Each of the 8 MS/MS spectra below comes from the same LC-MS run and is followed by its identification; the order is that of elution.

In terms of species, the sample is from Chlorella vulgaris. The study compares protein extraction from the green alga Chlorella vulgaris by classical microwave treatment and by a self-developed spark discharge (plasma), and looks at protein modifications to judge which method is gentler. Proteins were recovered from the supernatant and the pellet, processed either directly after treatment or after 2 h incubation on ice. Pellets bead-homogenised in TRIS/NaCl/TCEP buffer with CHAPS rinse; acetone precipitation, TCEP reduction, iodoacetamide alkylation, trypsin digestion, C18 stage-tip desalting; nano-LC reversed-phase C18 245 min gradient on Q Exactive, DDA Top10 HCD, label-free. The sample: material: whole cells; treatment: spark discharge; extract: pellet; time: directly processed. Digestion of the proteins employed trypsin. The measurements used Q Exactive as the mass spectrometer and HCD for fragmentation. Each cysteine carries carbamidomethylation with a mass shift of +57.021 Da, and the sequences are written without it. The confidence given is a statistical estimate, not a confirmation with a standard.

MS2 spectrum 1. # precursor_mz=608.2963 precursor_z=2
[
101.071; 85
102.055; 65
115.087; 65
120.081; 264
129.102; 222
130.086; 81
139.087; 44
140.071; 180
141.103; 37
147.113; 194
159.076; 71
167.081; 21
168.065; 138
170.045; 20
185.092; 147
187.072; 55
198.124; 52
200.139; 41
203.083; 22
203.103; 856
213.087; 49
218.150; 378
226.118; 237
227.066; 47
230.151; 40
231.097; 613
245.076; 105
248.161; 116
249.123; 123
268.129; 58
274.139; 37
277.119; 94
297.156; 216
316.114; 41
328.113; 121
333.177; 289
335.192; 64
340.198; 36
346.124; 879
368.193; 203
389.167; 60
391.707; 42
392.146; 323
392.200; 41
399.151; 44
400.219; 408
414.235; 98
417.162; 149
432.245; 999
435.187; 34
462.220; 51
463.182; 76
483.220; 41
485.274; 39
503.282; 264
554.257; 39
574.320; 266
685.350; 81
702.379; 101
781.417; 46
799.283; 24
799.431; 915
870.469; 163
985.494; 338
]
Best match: TEDAPQAAPSTK
Estimated confidence: 0.99
Precursor error: +0.1 ppm; Intensity explained: 78%; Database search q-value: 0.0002; Taxon: Chlorella vulgaris
Assigned peaks:
| m/z | ion |
|---|---|
| 101.07 | imm(Q) |
| 102.06 | imm(E) |
| 129.10 | y1-H2O |
| 130.09 | y1-NH3 |
| 147.11 | y1 |
| 159.08 | DA-CO internal |
| 167.08 | PS-H2O internal |
| 185.09 | PS internal |
| 187.07 | DA internal |
| 198.12 | PQ-CO internal |
| 203.10 | a2 |
| 213.09 | b2-H2O |
| 226.12 | PQ internal |
| 227.07 | ED-H2O internal |
| 230.15 | y2-H2O |
| 231.10 | b2 |
| 245.08 | ED internal |
| 248.16 | y2 |
| 297.16 | APQ internal |
| 316.11 | EDA internal |
| 328.11 | b3-H2O |
| 335.19 | y3 |
| 346.12 | b3 |
| 368.19 | APQA internal |
| 389.17 | a4 |
| 391.71 | y8-NH3²⁺ |
| 399.15 | b4-H2O |
| 400.22 | y8²⁺ |
| 414.24 | y4-H2O |
| 417.16 | b4 |
| 432.25 | y4 |
| 485.27 | y5-H2O |
| 503.28 | y5 |
| 574.32 | y6 |
| 685.35 | y7-NH3 |
| 702.38 | y7 |
| 781.42 | y8-H2O |
| 799.43 | y8 |
| 870.47 | y9 |
| 985.49 | y10 |

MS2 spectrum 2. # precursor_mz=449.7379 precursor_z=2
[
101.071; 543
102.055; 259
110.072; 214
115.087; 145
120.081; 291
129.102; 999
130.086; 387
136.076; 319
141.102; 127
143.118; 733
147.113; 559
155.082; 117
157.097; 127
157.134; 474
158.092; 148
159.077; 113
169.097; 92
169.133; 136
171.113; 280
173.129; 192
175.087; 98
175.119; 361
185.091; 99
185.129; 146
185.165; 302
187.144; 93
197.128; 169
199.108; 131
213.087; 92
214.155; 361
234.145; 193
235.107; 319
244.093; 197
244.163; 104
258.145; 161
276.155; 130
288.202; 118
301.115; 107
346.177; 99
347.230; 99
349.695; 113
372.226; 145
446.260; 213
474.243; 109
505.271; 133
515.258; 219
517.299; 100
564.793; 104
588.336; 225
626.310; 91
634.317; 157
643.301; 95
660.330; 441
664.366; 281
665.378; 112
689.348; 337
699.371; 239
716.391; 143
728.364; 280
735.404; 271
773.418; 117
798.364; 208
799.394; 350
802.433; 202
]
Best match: VAGM(ox)TYLK
Estimated confidence: 0.90
Precursor error: -1.9 ppm; Intensity explained: 31%; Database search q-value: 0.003; Taxon: Chlorella vulgaris
Assigned peaks:
| m/z | ion |
|---|---|
| 129.10 | y1-H2O |
| 130.09 | y1-NH3 |
| 136.08 | imm(Y) |
| 143.12 | a2 |
| 147.11 | y1 |
| 171.11 | b2 |
| 664.37 | y6-CH4SO |
| 728.36 | y6 |
| 735.40 | y7-CH4SO |
| 799.39 | y7 |

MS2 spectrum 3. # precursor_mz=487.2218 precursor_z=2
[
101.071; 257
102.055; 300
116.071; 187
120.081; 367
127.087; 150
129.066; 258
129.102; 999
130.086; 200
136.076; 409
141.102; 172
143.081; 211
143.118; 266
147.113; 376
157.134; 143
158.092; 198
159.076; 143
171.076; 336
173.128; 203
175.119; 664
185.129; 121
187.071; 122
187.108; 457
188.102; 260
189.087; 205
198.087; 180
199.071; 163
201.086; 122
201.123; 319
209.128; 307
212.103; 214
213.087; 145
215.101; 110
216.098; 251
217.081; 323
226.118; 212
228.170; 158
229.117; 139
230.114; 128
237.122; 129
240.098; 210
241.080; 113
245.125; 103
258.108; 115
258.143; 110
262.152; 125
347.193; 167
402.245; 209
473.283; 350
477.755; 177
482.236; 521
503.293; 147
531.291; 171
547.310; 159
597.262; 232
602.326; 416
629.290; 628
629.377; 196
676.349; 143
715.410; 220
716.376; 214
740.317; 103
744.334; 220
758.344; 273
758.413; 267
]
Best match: NTEFGYSR
Estimated confidence: 0.90
Precursor error: -1.1 ppm; Intensity explained: 25%; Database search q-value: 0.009; Taxon: Chlorella vulgaris
Assigned peaks:
| m/z | ion |
|---|---|
| 102.06 | imm(E) |
| 120.08 | imm(F) |
| 136.08 | imm(Y) |
| 158.09 | y1-NH3 |
| 175.12 | y1 |
| 188.10 | a2 |
| 198.09 | b2-H2O |
| 199.07 | b2-NH3 |
| 216.10 | b2 |
| 245.13 | y2-NH3 |
| 262.15 | y2 |
| 482.24 | y4 |
| 758.34 | y6 |

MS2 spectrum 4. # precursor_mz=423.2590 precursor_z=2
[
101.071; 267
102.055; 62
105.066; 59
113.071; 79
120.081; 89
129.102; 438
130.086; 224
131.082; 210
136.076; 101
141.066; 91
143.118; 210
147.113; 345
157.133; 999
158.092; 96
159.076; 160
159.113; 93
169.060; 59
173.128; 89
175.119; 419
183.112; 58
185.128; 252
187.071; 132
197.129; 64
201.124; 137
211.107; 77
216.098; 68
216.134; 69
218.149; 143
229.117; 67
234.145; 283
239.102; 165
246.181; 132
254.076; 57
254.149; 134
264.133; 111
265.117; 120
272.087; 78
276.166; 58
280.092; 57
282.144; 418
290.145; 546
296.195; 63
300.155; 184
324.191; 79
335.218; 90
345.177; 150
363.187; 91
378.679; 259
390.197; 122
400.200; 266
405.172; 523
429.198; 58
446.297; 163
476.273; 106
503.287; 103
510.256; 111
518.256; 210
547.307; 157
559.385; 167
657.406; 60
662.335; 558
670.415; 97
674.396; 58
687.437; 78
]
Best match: ASQISLVK
Estimated confidence: 0.99
Precursor error: +1.9 ppm; Intensity explained: 22%; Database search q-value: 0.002; Taxon: Chlorella vulgaris
Assigned peaks:
| m/z | ion |
|---|---|
| 101.07 | imm(Q) |
| 129.10 | y1-H2O |
| 130.09 | y1-NH3 |
| 131.08 | a2 |
| 141.07 | b2-H2O |
| 147.11 | y1 |
| 159.08 | b2 |
| 246.18 | y2 |
| 335.22 | y6-H2O²⁺ |
| 446.30 | y4 |
| 559.39 | y5 |
| 670.42 | y6-NH3 |
| 687.44 | y6 |

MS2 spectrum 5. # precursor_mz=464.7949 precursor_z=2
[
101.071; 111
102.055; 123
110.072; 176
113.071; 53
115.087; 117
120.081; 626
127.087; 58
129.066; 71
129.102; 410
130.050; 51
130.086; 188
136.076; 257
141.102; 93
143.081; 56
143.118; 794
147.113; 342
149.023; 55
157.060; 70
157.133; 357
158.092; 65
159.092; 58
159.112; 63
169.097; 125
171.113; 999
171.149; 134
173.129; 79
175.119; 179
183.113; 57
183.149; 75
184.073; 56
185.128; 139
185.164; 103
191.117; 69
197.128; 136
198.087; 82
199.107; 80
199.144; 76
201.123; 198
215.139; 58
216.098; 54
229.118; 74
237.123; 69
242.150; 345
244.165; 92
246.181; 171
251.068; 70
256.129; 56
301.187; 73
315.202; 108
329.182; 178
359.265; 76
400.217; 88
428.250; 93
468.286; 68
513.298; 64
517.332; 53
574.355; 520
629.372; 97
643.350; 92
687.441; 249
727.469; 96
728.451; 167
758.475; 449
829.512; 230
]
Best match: VAAIGSALVK
Estimated confidence: 0.99
Precursor error: -0.1 ppm; Intensity explained: 55%; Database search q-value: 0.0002; Taxon: Chlorella vulgaris
Assigned peaks:
| m/z | ion |
|---|---|
| 115.09 | AA-CO internal |
| 129.10 | y1-H2O |
| 130.09 | y1-NH3 |
| 143.08 | AA internal |
| 143.12 | a2 |
| 147.11 | y1 |
| 157.13 | AI-CO internal |
| 171.11 | b2 |
| 185.13 | AI internal |
| 198.09 | GSA-H2O internal |
| 216.10 | GSA internal |
| 242.15 | b3 |
| 246.18 | y2 |
| 329.18 | AIGS internal |
| 359.27 | y3 |
| 517.33 | y5 |
| 574.36 | y6 |
| 687.44 | y7 |
| 758.48 | y8 |
| 829.51 | y9 |

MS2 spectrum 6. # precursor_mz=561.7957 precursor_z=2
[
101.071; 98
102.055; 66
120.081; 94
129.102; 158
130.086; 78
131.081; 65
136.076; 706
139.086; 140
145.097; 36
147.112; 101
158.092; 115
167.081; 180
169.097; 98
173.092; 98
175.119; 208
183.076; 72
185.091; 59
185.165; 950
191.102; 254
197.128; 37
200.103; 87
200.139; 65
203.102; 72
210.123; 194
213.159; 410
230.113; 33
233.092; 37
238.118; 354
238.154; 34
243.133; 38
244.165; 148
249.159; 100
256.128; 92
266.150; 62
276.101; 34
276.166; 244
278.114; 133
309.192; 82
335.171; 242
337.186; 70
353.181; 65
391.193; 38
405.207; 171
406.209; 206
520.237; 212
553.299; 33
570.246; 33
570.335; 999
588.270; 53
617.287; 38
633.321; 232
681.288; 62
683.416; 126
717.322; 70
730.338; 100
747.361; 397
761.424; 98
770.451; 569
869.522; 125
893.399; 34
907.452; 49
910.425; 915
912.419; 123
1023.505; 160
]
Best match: VLYNLDETR
Estimated confidence: 0.99
Precursor error: +4.6 ppm; Intensity explained: 46%; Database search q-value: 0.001; Taxon: Chlorella vulgaris
Assigned peaks:
| m/z | ion |
|---|---|
| 102.06 | imm(E) |
| 136.08 | imm(Y) |
| 158.09 | y1-NH3 |
| 175.12 | y1 |
| 185.17 | a2 |
| 213.16 | b2 |
| 276.17 | y2 |
| 278.11 | YN internal |
| 405.21 | y3 |
| 520.24 | y4 |
| 633.32 | y5 |
| 730.34 | y6-NH3 |
| 747.36 | y6 |
| 893.40 | y7-NH3 |
| 910.43 | y7 |
| 1023.51 | y8 |

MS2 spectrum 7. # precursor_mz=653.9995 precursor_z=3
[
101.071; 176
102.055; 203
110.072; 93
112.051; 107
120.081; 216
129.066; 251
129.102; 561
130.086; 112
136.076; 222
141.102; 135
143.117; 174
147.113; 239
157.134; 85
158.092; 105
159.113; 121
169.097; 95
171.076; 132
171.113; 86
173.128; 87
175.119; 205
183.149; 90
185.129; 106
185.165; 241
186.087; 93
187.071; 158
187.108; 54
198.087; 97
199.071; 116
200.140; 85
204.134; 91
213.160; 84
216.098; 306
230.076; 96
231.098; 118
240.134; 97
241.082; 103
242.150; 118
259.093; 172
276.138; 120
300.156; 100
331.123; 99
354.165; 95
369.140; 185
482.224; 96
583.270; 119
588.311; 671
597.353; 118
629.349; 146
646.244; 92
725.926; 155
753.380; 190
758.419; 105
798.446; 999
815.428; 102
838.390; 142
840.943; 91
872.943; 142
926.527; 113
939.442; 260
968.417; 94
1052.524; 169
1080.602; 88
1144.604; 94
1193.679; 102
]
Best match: TNDDGTVLAM(ox)KPIPTNTR
Estimated confidence: 0.90
Precursor error: +1.8 ppm; Intensity explained: 33%; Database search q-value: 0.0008; Taxon: Chlorella vulgaris
Assigned peaks:
| m/z | ion |
|---|---|
| 158.09 | y1-NH3 |
| 175.12 | y1 |
| 198.09 | b2-H2O |
| 199.07 | b2-NH3 |
| 216.10 | b2 |
| 331.12 | b3 |
| 588.31 | y5 |
| 597.35 | y11-CH4SO²⁺ |
| 629.35 | y11²⁺ |
| 798.45 | y7 |
| 815.43 | y15²⁺ |
| 840.94 | y16-CH4SO²⁺ |
| 872.94 | y16²⁺ |
| 926.53 | y8 |
| 1144.60 | y10 |

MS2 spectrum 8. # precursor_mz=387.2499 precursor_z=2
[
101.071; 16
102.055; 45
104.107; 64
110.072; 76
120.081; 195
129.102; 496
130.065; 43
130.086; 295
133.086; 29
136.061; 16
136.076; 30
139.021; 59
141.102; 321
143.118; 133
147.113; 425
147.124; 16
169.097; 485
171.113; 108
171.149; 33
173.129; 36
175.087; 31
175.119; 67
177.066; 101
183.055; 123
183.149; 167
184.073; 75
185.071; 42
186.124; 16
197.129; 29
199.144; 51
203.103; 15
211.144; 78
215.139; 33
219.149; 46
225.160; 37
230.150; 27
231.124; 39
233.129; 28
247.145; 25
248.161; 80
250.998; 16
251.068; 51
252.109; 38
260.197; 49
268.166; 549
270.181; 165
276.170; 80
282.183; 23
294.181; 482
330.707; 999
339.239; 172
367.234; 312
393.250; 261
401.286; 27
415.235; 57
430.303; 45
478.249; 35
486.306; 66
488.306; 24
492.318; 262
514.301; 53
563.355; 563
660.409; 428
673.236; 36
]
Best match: LPAVVFK
Estimated confidence: 0.99
Precursor error: +0.7 ppm; Intensity explained: 80%; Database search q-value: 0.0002; Taxon: Chlorella vulgaris
Assigned peaks:
| m/z | ion |
|---|---|
| 120.08 | imm(F) |
| 129.10 | y1-H2O |
| 130.09 | y1-NH3 |
| 141.10 | PA-CO internal |
| 143.12 | AV-CO internal |
| 147.11 | y1 |
| 169.10 | PA internal |
| 171.11 | AV internal |
| 171.15 | VV-CO internal |
| 183.15 | a2 |
| 199.14 | VV internal |
| 211.14 | b2 |
| 219.15 | VF-CO internal |
| 247.15 | VF internal |
| 268.17 | PAV internal |
| 270.18 | AVV internal |
| 276.17 | y2-H2O |
| 282.18 | b3 |
| 294.18 | y2 |
| 330.71 | y6²⁺ |
| 367.23 | PAVV internal |
| 393.25 | y3 |
| 492.32 | y4 |
| 514.30 | PAVVF internal |
| 563.36 | y5 |
| 660.41 | y6 |